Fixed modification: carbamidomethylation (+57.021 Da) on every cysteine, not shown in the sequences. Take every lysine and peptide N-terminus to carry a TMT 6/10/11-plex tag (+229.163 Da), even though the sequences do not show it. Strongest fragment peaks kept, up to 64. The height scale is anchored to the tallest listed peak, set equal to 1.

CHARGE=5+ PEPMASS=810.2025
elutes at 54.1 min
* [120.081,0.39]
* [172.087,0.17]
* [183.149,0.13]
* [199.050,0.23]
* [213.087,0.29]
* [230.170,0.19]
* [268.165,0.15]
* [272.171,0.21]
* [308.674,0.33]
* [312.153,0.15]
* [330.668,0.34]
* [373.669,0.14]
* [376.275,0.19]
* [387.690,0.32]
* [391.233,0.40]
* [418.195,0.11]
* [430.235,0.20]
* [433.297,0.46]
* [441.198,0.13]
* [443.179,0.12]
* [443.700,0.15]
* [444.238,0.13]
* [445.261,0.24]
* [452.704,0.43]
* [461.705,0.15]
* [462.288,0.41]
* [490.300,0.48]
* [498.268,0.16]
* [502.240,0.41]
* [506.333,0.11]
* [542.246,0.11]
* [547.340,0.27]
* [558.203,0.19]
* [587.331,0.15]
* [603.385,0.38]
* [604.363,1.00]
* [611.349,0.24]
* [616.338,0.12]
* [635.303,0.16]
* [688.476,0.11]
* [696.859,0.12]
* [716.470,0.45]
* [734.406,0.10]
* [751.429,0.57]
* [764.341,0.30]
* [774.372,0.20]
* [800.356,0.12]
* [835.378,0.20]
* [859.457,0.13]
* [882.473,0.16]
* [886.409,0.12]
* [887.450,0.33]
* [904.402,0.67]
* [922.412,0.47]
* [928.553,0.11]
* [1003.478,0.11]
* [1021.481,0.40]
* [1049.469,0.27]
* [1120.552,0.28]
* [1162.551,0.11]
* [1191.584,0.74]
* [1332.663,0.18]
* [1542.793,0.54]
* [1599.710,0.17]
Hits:
1) CSGTEASVVAPPPVVLLPDVETPSEEDCMFGNGK | 90%
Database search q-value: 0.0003
From protein: Plasminogen (PLG, P00747)
Position in protein: 454-487
Species: Homo sapiens
Measured neutral mass: 4045.976 Da
Residues the ladder does not order: C1-T4, P11-T22, P23-C28
Interpreted peaks: y4 604.363 | b10 1191.584 | b7-H2O 904.402 | y5 751.429 | int PPPVV 490.300 | b7 922.412 | y2 433.297 | b8 1021.481 | int PPPV 391.233 | imm(F) 120.081 | int PPPVVL 603.385 | b5 764.341 | int PD 213.087 | b9 1120.552 | y3 547.340 | b6 835.378 | intact tag 230.170 | y1 376.275 | int PSEED 558.203 | y12 1599.710 | y6 882.473 | b4 635.303 | int VAP 268.165 | y4-NH3 587.331 | int PDV 312.153 | int PDVE 441.198 | y12^2+ 800.356 | int PSEE 443.179 | int PDVET 542.246 | int PPVVL 506.333 | b8-H2O 1003.478 | y5-NH3 734.406

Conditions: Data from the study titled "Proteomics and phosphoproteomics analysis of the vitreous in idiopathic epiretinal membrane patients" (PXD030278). The sample originates from Homo sapiens. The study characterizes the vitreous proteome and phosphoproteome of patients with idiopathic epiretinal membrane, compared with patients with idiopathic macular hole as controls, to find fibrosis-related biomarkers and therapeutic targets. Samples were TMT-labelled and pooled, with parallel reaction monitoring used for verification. The protease here was trypsin. The peptide ions were fragmented by HCD; the mass spectrometer was Orbitrap Exploris 480.